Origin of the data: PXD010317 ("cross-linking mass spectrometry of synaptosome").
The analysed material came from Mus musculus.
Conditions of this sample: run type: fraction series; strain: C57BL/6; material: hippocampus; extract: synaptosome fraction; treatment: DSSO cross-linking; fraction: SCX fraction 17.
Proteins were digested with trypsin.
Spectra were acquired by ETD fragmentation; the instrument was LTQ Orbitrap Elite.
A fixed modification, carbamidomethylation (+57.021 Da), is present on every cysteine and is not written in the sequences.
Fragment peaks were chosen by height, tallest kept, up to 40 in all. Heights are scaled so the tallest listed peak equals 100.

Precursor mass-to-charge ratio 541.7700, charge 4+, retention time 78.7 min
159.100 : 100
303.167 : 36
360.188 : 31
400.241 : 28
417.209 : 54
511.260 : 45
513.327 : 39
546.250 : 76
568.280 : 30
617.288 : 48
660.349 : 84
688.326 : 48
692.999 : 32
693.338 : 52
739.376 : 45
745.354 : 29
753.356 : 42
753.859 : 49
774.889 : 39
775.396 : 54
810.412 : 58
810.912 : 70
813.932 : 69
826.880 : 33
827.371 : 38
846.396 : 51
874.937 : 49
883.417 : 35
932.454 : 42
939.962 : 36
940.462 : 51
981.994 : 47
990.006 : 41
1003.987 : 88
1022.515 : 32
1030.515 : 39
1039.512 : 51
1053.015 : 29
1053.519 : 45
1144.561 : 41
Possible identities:
1. ADVGGEAAGTAINHSHM(ox)LLQR: secure
Modified residues: oxidation on M17 | Molecular formula: C89H146N30O31S | Precursor mass error: +0.8 ppm | Source protein: BTB/POZ domain-containing protein 17 (Btbd17, Q9DB72) | Location: 32-52 | Neutral mass: 2163.051 Da | Residues whose order the peaks leave open: D2-V3, A11-I12, H14-H16
Peak annotations:
ion	m/z
z1	159.100
c3	303.167
c4	360.188
z3	400.241
c5	417.209
z8^2+	511.260
z4	513.327
c6	546.250
z9^2+	568.280
c7	617.288
z11^2+	660.349
c8	688.326
z20^3+	692.999
z20^3+ M+1	693.338
z13^2+	739.376
c9	745.354
c16^2+	753.356
c16^2+ M+1	753.859
z14^2+	774.889
z14^2+ M+1	775.396
z15^2+	810.412
z15^2+ M+1	810.912
c17^2+	826.880
c10	846.396
z16^2+	874.937
c18^2+	883.417
c19^2+	939.962
c19^2+ M+1	940.462
c20^2+	1003.987
z8+H	1022.515
c12	1030.515
c13	1144.561